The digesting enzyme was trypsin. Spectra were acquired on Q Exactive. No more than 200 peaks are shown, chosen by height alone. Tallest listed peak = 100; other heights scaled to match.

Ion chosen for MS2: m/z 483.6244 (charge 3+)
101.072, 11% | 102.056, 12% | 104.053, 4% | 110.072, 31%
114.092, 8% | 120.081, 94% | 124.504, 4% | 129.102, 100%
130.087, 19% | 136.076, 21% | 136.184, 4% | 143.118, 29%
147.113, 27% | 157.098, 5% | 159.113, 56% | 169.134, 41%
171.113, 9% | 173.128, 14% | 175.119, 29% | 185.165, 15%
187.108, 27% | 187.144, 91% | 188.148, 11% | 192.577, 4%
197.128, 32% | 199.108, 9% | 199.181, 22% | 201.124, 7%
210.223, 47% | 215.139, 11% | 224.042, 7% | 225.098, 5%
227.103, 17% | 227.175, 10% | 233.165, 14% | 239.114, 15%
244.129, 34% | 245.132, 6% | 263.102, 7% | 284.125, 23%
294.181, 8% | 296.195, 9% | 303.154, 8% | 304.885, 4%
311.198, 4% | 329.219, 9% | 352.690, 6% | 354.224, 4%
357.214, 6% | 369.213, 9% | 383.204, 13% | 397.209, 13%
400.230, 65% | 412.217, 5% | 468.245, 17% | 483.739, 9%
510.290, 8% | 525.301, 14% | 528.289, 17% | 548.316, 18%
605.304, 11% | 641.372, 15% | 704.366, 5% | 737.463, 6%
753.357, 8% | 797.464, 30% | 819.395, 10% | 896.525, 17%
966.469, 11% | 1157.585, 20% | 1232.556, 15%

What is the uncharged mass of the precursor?
1447.851 Da, i.e. (m/z − 1.00728) × 3.

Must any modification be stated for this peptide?
None.

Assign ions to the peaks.
y1 175.119, y4 400.230, y5 528.289, y6 641.372, y8 797.464, y9 896.525, b2 187.108, b3 244.129, b4 357.214, y4-17 383.204, a2 159.113, a4 329.219, internal PVV 296.195, imm Q 101.072, b3 isotope 245.132

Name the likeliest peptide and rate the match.
SVGIPVVGVIQPGAR
Confidence in the match: 99%

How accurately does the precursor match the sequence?
The deviation from the calculated m/z of 483.6243 is +0.2 ppm.

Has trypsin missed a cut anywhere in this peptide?
No.

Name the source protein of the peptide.
Glutamate racemase 1 (racE, P94556), residues 88 to 102.

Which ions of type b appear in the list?
b2, b3 and b4.